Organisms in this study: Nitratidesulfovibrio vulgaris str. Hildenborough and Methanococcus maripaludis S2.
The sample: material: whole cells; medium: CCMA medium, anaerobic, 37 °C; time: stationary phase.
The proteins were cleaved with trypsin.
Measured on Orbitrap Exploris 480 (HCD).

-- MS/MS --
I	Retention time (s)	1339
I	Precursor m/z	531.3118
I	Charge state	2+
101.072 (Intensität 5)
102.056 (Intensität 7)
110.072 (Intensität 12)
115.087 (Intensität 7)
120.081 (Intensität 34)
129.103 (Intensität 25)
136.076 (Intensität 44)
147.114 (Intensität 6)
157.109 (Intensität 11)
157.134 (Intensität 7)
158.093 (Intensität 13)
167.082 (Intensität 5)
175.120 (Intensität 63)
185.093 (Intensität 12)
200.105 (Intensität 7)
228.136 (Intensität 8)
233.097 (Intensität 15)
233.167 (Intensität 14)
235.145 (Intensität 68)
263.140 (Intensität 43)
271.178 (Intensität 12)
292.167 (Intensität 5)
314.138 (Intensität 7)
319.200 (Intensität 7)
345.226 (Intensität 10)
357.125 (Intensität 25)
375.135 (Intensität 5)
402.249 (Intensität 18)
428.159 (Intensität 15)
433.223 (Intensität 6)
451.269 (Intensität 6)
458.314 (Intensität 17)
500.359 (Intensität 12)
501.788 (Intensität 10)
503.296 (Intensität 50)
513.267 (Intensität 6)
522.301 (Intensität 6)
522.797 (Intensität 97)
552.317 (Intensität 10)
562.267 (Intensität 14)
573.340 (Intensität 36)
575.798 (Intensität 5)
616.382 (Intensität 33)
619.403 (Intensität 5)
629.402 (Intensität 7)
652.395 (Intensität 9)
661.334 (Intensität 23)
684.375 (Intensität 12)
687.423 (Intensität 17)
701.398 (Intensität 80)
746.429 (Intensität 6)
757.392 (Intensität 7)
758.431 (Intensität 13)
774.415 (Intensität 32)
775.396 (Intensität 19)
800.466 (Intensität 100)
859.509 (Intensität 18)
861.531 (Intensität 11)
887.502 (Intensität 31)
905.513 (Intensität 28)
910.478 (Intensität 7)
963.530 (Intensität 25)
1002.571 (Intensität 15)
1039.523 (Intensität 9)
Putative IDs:
#1 RFEEVLLR 0.99
Chemical formula: C48H80N14O13
Calculated monoisotopic mass: 1060.6029 Da
Precursor mass error: +5.8 ppm
Matched intensity: 33%
Cleavages seen: 6 of 7
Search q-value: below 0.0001
Protein match: diguanylate cyclase (DVU_1786, Q72B52)
Neutral mass: 1060.609 Da
Order taken from the database: F2-E3
Ions assigned: 175.120: y1; 500.359: y4; 629.402: y5; 905.513: y7; 433.223: b3; 562.267: b4; 661.334: b5; 774.415: b6; 887.502: b7; 157.109: y1-H2O; 158.093: y1-NH3; 271.178: y2-NH3; 757.392: b6-NH3; 746.429: a6; 859.509: a7; 522.301: precursor-H2O++; 522.797: precursor-NH3++; 102.056: immonium E; 120.081: immonium F
Probable second peptide in the scan: EMNALTGGLR [z=2] - 345.226: y3; 375.135: b3; 402.249: y4; 503.296: y5; 616.382: y6; 687.423: y7